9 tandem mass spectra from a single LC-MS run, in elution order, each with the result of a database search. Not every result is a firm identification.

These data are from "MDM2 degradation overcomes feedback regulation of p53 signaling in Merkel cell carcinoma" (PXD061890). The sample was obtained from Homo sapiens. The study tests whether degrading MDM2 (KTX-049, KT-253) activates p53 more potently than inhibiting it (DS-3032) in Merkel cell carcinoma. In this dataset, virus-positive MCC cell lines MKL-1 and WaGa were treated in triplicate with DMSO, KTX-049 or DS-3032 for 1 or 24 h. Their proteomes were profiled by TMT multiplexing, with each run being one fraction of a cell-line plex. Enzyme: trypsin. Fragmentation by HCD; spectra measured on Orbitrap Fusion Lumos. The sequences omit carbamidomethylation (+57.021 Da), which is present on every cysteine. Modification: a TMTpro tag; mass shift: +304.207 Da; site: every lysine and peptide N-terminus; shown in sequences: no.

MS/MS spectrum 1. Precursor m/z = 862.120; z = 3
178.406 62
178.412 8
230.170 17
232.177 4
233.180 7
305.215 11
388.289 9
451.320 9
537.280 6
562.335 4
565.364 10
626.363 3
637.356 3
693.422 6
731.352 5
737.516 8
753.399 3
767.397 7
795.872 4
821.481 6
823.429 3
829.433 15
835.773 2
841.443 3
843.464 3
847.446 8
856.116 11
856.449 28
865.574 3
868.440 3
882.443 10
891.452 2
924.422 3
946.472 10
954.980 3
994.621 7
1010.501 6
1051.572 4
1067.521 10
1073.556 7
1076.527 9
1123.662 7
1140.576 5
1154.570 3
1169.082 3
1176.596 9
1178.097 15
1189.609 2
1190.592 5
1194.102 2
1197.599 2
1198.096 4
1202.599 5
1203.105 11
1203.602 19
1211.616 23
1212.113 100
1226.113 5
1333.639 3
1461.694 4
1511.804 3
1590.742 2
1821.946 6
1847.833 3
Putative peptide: KQEEQMETEQQNK and a sodium ion in place of a proton (+21.982 Da), position not fixed by the fragments
Reliability: strong
Neutral mass: 2583.338 Da
Assignments:
856.449 → precursor-NH3(3+)
305.215 → cleaved tag
856.116 → precursor-H2O(3+)
565.364 → y2
882.443 → b9(2+)
946.472 → b10(2+)
1067.521 → b12(2+)
451.320 → y1
737.516 → b1
994.621 → b3
1123.662 → b4
767.397 → b7(2+)
821.481 → y4
1010.501 → b11(2+)
693.422 → y3
1202.599 → y7
731.352 → y9(2+)
795.872 → y10(2+)
1051.572 → y6
562.335 → b4(2+)
1461.694 → y9
865.574 → b2
1333.639 → y8
924.422 → y12(2+)
1847.833 → y12
626.363 → b5(2+)
1590.742 → y10

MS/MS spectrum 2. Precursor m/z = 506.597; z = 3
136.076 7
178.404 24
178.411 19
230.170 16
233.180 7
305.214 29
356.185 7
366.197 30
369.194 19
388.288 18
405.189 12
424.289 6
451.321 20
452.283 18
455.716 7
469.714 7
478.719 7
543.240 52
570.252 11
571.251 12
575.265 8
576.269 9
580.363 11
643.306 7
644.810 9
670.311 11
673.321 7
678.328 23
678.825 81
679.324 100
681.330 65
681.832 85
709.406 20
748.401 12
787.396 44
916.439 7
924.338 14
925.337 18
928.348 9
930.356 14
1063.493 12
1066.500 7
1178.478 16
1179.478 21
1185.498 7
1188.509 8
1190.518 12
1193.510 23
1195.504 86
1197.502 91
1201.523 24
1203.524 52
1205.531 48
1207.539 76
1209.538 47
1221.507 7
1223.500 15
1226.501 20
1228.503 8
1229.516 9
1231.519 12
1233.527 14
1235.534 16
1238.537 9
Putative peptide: FYGDEEK + a sodium ion in place of a proton (+21.982 Da) (site open)
Reliability: weak
Neutral mass: 1516.769 Da
Assignments:
787.396 → b4
366.197 → y3(2+)
305.214 → cleaved tag
451.321 → y1
452.283 → b1
580.363 → y2
136.076 → imm(Y)
1066.500 → y6
424.289 → a1

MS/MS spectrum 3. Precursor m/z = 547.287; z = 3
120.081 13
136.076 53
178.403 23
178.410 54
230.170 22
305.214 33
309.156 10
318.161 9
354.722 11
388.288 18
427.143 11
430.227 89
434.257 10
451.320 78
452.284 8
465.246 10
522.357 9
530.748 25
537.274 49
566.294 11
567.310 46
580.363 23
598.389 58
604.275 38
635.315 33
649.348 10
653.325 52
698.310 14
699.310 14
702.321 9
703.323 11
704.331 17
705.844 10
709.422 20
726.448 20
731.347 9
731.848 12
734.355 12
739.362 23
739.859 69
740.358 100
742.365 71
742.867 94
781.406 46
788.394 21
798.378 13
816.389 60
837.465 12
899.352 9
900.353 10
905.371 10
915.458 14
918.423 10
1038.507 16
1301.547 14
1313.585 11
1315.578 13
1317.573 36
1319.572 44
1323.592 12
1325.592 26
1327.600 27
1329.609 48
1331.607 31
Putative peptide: FDVDAADEK and a sodium ion in place of a proton (+21.982 Da), position not fixed by the fragments
Reliability: strong
Neutral mass: 1638.839 Da
Assignments:
430.227 → y5(2+)
451.320 → y1
537.274 → y7(2+)
567.310 → b2
781.406 → b4
305.214 → cleaved tag
580.363 → y2
120.081 → imm(F)
452.284 → b1

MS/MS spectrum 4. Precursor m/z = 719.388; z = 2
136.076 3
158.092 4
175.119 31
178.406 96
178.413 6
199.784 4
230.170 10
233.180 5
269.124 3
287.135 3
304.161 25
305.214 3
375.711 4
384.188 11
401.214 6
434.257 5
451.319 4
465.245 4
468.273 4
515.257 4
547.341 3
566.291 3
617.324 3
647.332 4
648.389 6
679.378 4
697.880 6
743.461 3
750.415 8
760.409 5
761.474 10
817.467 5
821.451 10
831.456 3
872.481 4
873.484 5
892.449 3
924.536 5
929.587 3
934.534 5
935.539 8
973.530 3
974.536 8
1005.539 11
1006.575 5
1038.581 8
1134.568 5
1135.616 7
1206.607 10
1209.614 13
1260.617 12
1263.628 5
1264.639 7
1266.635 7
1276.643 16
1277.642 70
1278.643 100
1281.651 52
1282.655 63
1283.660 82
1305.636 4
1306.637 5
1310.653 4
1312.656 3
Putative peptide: CTLAALAEER
Reliability: strong
Neutral mass: 1436.761 Da | Residues the ladder does not order: A7-E8
Assignments:
175.119 → y1
304.161 → y2
821.451 → b5
750.415 → b4
934.534 → b6
158.092 → y1-NH3
465.245 → b1
679.378 → b3
872.481 → y8
973.530 → y9
287.135 → y2-NH3
566.291 → b2
305.214 → cleaved tag
617.324 → y5

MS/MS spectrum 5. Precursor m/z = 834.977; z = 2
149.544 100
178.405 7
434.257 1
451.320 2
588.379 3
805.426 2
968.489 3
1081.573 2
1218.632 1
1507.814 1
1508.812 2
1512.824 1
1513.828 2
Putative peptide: EIEEYIHK
Reliability: strong
Neutral mass: 1667.939 Da | Residues the ladder does not order: I2-E4
Assignments:
968.489 → b5
588.379 → y2
451.320 → y1
1081.573 → b6
805.426 → b4
434.257 → b1
1218.632 → b7

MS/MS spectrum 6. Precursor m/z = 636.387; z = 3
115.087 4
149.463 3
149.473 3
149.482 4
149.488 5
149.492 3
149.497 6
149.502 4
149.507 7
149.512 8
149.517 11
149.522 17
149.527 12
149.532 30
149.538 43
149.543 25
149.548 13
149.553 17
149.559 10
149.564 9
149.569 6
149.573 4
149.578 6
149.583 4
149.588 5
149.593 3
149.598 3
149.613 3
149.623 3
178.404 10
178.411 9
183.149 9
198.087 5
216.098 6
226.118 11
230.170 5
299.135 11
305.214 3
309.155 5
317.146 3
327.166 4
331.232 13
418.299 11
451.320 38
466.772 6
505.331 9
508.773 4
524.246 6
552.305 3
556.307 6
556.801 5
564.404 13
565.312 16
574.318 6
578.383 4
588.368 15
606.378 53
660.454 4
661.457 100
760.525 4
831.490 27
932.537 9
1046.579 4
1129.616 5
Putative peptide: ISTPQTNTVPIK
Reliability: very strong
Neutral mass: 1906.139 Da | Residues the ladder does not order: P4-Q5
Assignments:
661.457 → y3
606.378 → b3
451.320 → y1
831.490 → b5
588.368 → b3-H2O
564.404 → y2
331.232 → y3(2+)
226.118 → internal PQ
418.299 → b1
299.135 → internal TNT-H2O
505.331 → b2
932.537 → b6
216.098 → internal TN
198.087 → internal TN-H2O
309.155 → internal TPQ-H2O
1129.616 → b8-H2O
760.525 → y4
327.166 → internal TPQ
578.383 → a3
1046.579 → b7
305.214 → cleaved tag
317.146 → internal TNT

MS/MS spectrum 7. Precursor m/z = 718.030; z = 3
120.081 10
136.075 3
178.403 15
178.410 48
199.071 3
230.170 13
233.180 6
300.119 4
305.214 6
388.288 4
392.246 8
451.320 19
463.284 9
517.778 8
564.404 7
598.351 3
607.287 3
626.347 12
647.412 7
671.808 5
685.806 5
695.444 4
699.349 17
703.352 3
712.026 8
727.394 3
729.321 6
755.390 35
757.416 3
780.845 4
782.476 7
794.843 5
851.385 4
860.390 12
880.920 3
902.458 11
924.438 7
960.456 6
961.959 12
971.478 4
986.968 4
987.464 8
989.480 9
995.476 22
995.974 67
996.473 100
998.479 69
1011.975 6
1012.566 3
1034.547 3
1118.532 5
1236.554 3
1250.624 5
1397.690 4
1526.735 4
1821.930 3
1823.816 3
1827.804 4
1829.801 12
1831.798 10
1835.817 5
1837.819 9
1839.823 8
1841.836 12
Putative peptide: SAYEFSETESMLK with a sodium ion in place of a proton (+21.982 Da) (unlocalised)
Reliability: strong
Neutral mass: 2151.068 Da
Assignments:
755.390 → b4
451.320 → y1
699.349 → y9(2+)
626.347 → b3
902.458 → b5
120.081 → imm(F)
463.284 → b2
392.246 → b1
517.778 → y6(2+)
712.026 → precursor-H2O(3+)
782.476 → y4
564.404 → y2
305.214 → cleaved tag
1250.624 → y8
1118.532 → b7
1526.735 → y10
695.444 → y3
1397.690 → y9
971.478 → b6-H2O
880.920 → y12(2+)
1034.547 → y6
136.075 → imm(Y)
598.351 → a3
727.394 → a4

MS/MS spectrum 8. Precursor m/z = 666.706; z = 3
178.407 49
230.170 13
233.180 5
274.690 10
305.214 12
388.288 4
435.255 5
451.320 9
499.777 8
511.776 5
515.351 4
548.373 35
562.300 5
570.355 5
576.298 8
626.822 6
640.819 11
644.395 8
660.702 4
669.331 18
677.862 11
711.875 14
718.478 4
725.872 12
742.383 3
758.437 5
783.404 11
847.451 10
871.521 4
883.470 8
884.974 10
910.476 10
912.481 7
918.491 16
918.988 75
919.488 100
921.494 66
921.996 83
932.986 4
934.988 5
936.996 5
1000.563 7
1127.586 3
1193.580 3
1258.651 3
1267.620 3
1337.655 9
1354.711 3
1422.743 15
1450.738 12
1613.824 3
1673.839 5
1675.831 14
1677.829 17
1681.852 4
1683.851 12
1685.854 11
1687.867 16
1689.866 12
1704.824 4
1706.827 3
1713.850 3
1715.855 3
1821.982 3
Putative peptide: PLENLEEEGLPK plus a sodium ion in place of a proton (+21.982 Da), site not determined
Reliability: strong
Neutral mass: 1997.096 Da
Assignments:
548.373 → y2
1422.743 → a10
305.214 → cleaved tag
1450.738 → b10
677.862 → y9(2+)
274.690 → y2(2+)
1337.655 → b9
451.320 → y1
644.395 → b3
499.777 → y6(2+)
1000.563 → b6
435.255 → y5(2+)
758.437 → b4
515.351 → b2
718.478 → y4
871.521 → b5
660.702 → precursor-H2O(3+)
742.383 → y10(2+)
1127.586 → y7
1354.711 → y9

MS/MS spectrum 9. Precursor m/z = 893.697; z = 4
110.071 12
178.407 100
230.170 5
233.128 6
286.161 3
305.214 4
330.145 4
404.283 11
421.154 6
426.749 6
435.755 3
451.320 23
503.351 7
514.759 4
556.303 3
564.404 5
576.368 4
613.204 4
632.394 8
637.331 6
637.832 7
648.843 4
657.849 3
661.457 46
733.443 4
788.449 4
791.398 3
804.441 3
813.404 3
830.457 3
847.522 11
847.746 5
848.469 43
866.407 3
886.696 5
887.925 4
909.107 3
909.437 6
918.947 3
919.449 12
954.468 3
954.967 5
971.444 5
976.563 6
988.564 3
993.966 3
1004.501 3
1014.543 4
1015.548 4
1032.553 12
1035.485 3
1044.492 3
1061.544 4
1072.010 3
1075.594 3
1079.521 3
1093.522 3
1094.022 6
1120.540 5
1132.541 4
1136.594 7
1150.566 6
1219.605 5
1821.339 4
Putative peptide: VVETDPSPYCIVAPDTVIHCEGEPIK, carrying a calcium ion in place of two protons (+37.947 Da) at an undetermined site
Reliability: strong
Neutral mass: 3570.759 Da
Assignments:
661.457 → y3
848.469 → b5
451.320 → y1
1032.553 → b7
110.071 → imm(H)
404.283 → b1
847.522 → y5
632.394 → b3
637.832 → y8(2+)+i
1136.594 → y7
503.351 → b2
976.563 → y6
637.331 → y8(2+)
421.154 → internal PYC
954.967 → y14(2+)+i
564.404 → y2
1015.548 → b7-H2O+i
305.214 → cleaved tag
1014.543 → b7-H2O
733.443 → b4
918.947 → y13(2+)
954.468 → y14(2+)
830.457 → b5-H2O